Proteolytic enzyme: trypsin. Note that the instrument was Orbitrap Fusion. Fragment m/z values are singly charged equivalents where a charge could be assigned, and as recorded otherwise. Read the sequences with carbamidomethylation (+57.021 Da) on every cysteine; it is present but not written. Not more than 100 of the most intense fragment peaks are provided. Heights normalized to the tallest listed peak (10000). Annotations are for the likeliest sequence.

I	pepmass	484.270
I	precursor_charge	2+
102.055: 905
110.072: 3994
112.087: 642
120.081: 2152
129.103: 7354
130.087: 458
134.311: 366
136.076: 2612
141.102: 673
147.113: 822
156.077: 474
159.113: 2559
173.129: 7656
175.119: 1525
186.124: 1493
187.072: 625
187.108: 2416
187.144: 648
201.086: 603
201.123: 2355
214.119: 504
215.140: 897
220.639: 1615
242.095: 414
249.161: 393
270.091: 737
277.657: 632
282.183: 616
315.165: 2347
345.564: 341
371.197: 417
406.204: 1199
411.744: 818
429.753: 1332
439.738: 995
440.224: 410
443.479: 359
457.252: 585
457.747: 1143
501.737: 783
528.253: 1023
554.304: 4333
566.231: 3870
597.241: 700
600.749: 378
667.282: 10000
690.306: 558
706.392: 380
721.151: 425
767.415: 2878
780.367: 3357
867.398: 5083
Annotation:
175.119,y_1 +R
457.252,y_4 +PGQ
554.304,y_5 +P
277.657,y_5²⁺
767.415,y_7 +NV
201.123,b_2 +TV
315.165,b_3 +N
440.224,y_4-NH3
173.129,a_2
112.087,R-NH3 immonium
Candidates, best first:
  TVNVPPGQR (confidence 98%)
Modified residues: none; Calculated monoisotopic mass: 966.5247 Da